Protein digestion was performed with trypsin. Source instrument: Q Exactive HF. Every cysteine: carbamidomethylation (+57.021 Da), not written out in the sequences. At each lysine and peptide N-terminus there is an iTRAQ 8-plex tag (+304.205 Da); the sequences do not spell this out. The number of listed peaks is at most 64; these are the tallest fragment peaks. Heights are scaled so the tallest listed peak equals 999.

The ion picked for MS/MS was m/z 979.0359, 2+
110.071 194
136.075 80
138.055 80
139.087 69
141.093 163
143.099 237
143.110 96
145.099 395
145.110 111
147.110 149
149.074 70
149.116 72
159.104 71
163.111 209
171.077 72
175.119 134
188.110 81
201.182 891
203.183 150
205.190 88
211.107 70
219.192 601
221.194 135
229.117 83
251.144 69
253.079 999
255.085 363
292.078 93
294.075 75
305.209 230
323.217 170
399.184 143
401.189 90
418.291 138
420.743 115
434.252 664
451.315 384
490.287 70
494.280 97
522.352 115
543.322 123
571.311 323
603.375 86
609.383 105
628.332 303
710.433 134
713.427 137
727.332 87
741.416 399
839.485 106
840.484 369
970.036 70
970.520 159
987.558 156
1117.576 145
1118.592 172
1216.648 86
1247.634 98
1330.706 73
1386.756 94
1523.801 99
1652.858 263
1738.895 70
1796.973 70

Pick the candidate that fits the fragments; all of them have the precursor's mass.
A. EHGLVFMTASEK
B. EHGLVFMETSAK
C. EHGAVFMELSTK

B (EHGLVFMETSAK).

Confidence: near certain, 99%
Peak labels:
110.071  imm. H
305.209  whole tag
434.252  b1
451.315  y1
494.280  b6^2
522.352  y2
543.322  a2
571.311  b2
609.383  y3
628.332  b3
710.433  y4
741.416  b4
840.484  b5
970.036  prec-18^2
970.520  y6
987.558  b6
1117.576  y7
1118.592  b7
1216.648  y8
1247.634  b8
1386.756  y10
1523.801  y11